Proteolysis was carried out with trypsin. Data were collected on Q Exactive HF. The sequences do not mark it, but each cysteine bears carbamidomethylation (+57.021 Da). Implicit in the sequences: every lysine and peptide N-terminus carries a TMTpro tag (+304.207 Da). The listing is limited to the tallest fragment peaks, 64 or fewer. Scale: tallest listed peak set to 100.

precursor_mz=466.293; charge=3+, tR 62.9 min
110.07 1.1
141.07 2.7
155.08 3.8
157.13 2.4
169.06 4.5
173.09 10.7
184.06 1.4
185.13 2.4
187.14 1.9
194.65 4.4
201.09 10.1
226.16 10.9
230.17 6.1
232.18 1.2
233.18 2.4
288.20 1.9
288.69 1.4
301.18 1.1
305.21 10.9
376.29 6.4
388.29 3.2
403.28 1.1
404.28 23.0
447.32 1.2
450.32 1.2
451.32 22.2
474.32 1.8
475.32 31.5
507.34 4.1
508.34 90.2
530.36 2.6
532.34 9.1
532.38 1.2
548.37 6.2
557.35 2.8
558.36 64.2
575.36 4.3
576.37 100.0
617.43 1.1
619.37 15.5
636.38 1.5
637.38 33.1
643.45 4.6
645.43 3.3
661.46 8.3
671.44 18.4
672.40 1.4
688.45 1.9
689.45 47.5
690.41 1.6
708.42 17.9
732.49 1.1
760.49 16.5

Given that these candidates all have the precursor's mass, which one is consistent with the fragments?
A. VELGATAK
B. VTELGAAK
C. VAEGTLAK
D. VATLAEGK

Candidate D, VATLAEGK. b and y ions matched to peaks: 3 for A, 3 for B, 4 for C and 10 for D.

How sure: firm, 99%
Assignments:
451.32,y1
226.16,y1^2+
508.34,y2
637.38,y3
708.42,y4
404.28,b1
475.32,b2
576.37,b3
689.45,b4
760.49,b5
619.37,y3-H2O
690.41,y4-H2O
558.36,b3-H2O
671.44,b4-H2O
376.29,a1
447.32,a2
548.37,a3
661.46,a4
732.49,a5
155.08,internal-AT-H2O
157.13,internal-LA-CO
173.09,internal-AT
185.13,internal-LA
201.09,internal-AE
305.21,cleaved tag